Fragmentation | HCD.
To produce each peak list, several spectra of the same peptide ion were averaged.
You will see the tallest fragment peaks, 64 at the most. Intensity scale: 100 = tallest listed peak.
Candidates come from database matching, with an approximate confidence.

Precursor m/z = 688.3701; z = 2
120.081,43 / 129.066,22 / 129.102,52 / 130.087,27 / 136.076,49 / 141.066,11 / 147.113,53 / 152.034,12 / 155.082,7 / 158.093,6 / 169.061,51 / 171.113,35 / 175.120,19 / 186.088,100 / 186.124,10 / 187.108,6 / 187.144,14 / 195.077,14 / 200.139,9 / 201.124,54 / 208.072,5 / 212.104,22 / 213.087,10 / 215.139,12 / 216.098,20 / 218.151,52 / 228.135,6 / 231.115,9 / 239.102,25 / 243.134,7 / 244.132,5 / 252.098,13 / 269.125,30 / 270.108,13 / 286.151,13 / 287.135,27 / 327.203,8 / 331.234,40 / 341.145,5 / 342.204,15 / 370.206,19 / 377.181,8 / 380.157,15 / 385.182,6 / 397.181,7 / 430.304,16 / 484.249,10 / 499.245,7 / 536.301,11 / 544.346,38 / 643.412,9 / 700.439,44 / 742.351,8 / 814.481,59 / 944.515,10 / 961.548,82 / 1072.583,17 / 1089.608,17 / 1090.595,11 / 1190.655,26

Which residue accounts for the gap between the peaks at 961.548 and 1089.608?
The interval measures 128.060 and matches glutamine (Q), residue mass 128.059.

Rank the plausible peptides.
GQTQFNGVNVLAK [99%]

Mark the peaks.
mz,ion
147.113,y1 +K
218.151,y2 +A
331.234,y3 +L
430.304,y4 +V
544.346,y5 +N
643.412,y6 +V
700.439,y7 +G
814.481,y8 +N
961.548,y9 +F
1089.608,y10 +Q
1190.655,y11 +T
186.088,b2 +GQ
287.135,b3 +T
129.102,y1-H2O
130.087,y1-NH3
200.139,y2-H2O
201.124,y2-NH3
342.204,y7-NH3 2+
944.515,y9-NH3
1072.583,y10-NH3
169.061,b2-NH3
269.125,b3-H2O
270.108,b3-NH3
397.181,b4-H2O
158.093,a2
327.203,internal NVL
370.206,internal GVNV
377.181,internal TQF
385.182,internal NGVN
120.081,imm. F
1090.595,y10 13C